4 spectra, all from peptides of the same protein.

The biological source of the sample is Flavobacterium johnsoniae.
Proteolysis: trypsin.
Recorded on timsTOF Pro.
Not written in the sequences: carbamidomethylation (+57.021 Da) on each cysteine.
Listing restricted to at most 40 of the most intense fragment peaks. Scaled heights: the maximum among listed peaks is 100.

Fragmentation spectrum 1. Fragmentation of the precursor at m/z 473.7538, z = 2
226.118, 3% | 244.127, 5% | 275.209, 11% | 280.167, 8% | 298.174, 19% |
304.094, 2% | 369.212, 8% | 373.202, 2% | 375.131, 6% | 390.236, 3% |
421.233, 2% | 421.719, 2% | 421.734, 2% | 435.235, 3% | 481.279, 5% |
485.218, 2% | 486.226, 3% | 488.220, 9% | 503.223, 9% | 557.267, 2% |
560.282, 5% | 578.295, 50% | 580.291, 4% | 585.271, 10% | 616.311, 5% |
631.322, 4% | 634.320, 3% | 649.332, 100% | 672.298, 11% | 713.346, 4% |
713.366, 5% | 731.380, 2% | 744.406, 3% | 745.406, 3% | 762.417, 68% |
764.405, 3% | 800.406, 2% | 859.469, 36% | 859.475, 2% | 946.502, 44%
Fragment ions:
y6 649.332
y7 762.417
y5 578.295
parent 946.502
y8 859.469
b3 298.174
y2 275.209
b7 672.298
internal-PLAGMD 585.271
b3-18 280.167
b4 369.212
internal-AGMD 375.131
y5-18 560.282
internal-DK 244.127
y6-18 631.322
y3 390.236
y7-17 745.406
y7-18 744.406
y3-17 373.202
b8 800.406
y8-18^2 421.233
internal-GMD 304.094
b6 557.267
y8-17^2 421.719
Top hit: SPLAGMDKK
Confidence: firm
Competing matches: -

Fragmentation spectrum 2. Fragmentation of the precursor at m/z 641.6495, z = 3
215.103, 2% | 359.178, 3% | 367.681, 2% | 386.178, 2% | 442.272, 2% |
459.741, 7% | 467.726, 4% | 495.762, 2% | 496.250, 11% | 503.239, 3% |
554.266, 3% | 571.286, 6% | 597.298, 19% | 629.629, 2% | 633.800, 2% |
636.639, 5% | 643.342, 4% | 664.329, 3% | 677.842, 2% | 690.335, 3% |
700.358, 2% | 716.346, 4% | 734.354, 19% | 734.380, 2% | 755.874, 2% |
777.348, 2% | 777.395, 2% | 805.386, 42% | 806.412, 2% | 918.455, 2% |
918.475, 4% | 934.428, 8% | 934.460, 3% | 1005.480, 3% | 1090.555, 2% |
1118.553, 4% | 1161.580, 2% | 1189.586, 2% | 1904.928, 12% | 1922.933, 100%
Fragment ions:
parent 1922.933
b7 805.386
b6 734.354
y5 597.298
y4 496.250
y8 934.428
b8^2 459.741
b5 571.286
y8^2 467.726
b6-18 716.346
b10 1118.553
b8 918.475
y9^2 503.239
b5-17 554.266
y9 1005.480
a7 777.395
b14-18^2 755.874
a10 1090.555
b11 1189.586
b6^2 367.681
Top hit: RADIDYALAEAHTTYGR
Confidence: firm
Competing matches: -

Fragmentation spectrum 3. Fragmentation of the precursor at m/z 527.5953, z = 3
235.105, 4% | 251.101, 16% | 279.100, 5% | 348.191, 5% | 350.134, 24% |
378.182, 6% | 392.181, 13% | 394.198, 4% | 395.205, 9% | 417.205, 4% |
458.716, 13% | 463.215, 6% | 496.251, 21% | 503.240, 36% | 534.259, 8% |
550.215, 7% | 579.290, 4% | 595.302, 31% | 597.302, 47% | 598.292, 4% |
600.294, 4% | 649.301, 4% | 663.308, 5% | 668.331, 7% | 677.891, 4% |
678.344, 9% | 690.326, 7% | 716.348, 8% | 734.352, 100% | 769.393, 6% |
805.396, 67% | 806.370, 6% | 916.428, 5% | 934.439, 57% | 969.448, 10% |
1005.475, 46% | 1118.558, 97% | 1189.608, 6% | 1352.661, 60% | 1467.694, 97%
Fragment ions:
y6 734.352
y10 1118.558
y13 1467.694
y7 805.396
y12 1352.661
y8 934.439
y5 597.302
y9 1005.475
y9^2 503.240
y11^2 595.302
internal-DYA 350.134
y4 496.251
internal-DY-28 251.101
b3 392.181
y8-18^2 458.716
y3 395.205
y6-18 716.348
b10-18^2 534.259
y3-17 378.182
y11 1189.608
b4 463.215
internal-YAL 348.191
internal-DY 279.100
y8-18 916.428
y5-18 579.290
y7-18^2 394.198
Top hit: IDYALAEAHTTYGR
Confidence: firm
Competing matches: -

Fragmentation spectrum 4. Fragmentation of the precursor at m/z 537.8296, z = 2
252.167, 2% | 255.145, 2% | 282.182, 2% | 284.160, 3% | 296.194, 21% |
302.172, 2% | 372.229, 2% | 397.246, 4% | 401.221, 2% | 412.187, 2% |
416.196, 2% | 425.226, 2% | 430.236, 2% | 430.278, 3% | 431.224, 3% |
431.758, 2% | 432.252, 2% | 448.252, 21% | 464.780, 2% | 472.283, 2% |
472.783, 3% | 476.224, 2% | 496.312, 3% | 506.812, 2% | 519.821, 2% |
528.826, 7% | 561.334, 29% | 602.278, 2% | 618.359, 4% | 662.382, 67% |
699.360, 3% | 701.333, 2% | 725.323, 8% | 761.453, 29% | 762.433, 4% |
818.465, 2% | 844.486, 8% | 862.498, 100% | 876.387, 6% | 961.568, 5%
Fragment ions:
y8 862.498
y6 662.382
y7 761.453
y5 561.334
y4 448.252
b3-18 296.194
y8-18 844.486
parent-18^2 528.826
y9 961.568
y4-17 431.224
b5-18 496.312
internal-TVT-18 284.160
y4-18 430.236
internal-TVT 302.172
y9-18^2 472.283
y8^2 431.758
Top hit: LVTVTITTAR
Confidence: firm
Competing matches: -

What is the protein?
Small ribosomal subunit protein uS3 (rpsC, A5FMZ4).

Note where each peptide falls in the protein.
LVTVTITTAR (62-71), RADIDYALAEAHTTYGR (178-194), IDYALAEAHTTYGR (181-194), SPLAGMDKK (213-221).

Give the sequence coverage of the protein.
The protein has 252 residues and they cover 36 of them (14%).